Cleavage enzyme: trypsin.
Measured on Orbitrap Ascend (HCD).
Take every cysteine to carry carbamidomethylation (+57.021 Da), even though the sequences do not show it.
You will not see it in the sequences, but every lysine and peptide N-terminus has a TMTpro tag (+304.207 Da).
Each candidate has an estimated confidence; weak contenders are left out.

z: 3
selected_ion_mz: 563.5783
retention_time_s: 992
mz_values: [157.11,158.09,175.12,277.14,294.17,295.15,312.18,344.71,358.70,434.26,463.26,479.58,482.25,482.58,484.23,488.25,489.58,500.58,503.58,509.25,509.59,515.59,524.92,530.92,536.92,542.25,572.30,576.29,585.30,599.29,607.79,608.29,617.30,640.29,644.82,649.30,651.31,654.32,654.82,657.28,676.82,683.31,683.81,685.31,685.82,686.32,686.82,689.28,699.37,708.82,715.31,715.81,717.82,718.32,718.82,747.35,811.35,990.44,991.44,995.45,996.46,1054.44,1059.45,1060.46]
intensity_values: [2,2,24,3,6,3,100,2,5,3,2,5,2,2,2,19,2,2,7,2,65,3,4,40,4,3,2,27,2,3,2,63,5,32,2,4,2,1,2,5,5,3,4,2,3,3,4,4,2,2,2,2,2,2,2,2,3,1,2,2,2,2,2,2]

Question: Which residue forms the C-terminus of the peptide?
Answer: Arginine [R].

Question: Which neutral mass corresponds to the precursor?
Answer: By the relation M = (m/z − 1.00728) × 3, M is 1687.713 Da.

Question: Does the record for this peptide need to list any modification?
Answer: Yes, it has phosphorylation on S3, oxidation on M6 and oxidation on M7.

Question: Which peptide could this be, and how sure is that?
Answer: EGS[+79.9663]RPM[+15.9949]M[+15.9949]GDHR, probability 99%

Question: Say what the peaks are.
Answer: 157.11 -> y1-H2O | 158.09 -> y1-NH3 | 175.12 -> y1 | 294.17 -> y2-H2O | 295.15 -> y2-NH3 | 312.18 -> y2 | 358.70 -> b4-H3PO4++ | 434.26 -> b1 | 484.23 -> y4 | 530.92 -> precursor-H3PO4+++ | 542.25 -> precursor-CH4SO+++ | 640.29 -> b9-H3PO4++ | 689.28 -> b9++ | 708.82 -> b10-H3PO4++ | 811.35 -> y7-CH4SO

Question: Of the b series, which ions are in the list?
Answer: b1 and b9.

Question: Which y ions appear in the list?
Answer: y1, y2 and y4.